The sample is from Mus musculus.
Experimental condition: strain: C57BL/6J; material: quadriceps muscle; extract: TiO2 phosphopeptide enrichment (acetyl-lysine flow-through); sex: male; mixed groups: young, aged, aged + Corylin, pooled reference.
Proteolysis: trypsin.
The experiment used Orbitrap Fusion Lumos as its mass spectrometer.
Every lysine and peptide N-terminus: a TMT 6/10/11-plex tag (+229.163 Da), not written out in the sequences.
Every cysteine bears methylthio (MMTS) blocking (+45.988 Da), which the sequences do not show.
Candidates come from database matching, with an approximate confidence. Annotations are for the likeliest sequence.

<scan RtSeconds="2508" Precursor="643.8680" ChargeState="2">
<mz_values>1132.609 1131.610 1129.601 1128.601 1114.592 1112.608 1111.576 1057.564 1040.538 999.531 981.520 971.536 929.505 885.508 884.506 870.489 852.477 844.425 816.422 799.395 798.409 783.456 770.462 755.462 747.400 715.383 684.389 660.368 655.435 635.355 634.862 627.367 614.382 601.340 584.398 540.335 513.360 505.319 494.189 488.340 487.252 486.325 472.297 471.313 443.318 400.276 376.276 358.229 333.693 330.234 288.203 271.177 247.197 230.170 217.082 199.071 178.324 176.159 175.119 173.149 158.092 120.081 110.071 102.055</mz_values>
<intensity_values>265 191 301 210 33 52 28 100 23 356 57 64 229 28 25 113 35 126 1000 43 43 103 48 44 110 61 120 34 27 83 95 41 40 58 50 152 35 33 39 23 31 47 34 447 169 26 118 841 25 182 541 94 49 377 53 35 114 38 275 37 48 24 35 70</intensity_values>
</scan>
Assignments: 175.12 = y1, 288.20 = y2, 660.37 = y6, 747.40 = y7, 816.42 = y8, 929.51 = y9, 358.23 = b1, 471.31 = b2, 540.34 = b3, 627.37 = b4, 684.39 = b5, 783.46 = b6, 870.49 = b7, 999.53 = b8, 1112.61 = b9, 158.09 = y1-NH3, 271.18 = y2-NH3, 487.25 = y4-NH3, 798.41 = y8-H2O, 799.40 = y8-NH3, 852.48 = b7-H2O, 981.52 = b8-H2O, 330.23 = a1, 443.32 = a2, 755.46 = a6, 971.54 = a8, 634.86 = precursor-H2O++, 635.36 = precursor-NH3++, 199.07 = int. SE-H2O, 217.08 = int. SE, 102.06 = immonium E, 230.17 = tag ion
Best candidate: QLS[Dehydrated]SGVSEIR (90%)
Mods: dehydration on S3 | Formula: C52[13C]4H96N15[15N]O18 | Calculated mass: 1285.7193 Da | Mass error: +1.7 ppm | Matched intensity: 72% | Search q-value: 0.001 | Taxon: Mus musculus | Order not shown by the fragments: none